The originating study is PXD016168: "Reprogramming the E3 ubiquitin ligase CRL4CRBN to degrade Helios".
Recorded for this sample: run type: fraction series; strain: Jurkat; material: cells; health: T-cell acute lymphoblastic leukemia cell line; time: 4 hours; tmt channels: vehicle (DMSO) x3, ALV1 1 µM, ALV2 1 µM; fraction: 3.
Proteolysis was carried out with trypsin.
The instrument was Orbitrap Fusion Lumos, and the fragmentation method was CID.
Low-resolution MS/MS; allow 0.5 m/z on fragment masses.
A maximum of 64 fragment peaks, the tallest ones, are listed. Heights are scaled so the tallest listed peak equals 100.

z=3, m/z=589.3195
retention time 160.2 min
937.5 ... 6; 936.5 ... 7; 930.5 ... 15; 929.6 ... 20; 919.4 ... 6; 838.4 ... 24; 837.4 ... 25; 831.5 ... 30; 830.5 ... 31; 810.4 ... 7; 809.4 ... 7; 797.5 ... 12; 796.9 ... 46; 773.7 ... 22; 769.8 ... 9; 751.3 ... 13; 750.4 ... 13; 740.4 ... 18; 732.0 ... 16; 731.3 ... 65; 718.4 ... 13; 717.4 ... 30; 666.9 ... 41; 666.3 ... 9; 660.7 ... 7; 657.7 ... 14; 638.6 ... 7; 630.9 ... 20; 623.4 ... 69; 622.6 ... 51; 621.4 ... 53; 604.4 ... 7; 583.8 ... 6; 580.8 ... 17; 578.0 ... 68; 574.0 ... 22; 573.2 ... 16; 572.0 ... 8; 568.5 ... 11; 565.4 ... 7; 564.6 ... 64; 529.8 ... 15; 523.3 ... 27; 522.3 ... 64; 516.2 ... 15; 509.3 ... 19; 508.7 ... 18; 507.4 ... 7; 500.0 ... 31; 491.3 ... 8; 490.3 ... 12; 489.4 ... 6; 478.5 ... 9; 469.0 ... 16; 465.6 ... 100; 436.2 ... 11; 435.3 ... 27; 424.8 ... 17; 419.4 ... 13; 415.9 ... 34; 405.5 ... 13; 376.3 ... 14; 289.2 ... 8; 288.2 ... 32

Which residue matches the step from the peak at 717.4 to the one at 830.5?
A residue mass of 113.1, that of leucine or isoleucine (L/I), matches the observed gap of 113.1.

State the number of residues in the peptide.
13 residues long.

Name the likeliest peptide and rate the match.
(tmt)-QMDIIVSEVSM(ox)IR (prob. 0.99)

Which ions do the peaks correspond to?
288.2: y2
435.3: y3
522.3: y4
621.4: y5
750.4: y6
837.4: y7
419.4: y7^2
936.5: y8
469.0: y8^2
489.4: b2
717.4: b4
830.5: b5
929.6: b6
465.6: b6^2
796.9: b12^2
919.4: y8-NH3
500.0: b7-H2O^2
564.6: b8-H2O^2
523.3: y4 isotope
718.4: b4 isotope
930.5: b6 isotope

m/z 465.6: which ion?
Peak m/z 465.6 -> b6^2: the first 6 residues (QMDIIV), charge 2+.

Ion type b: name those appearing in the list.
b2, b4, b5, b6 and b12.

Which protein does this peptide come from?
DNA-directed RNA polymerase II subunit RPB2 (POLR2B, P30876), residues 593 to 605.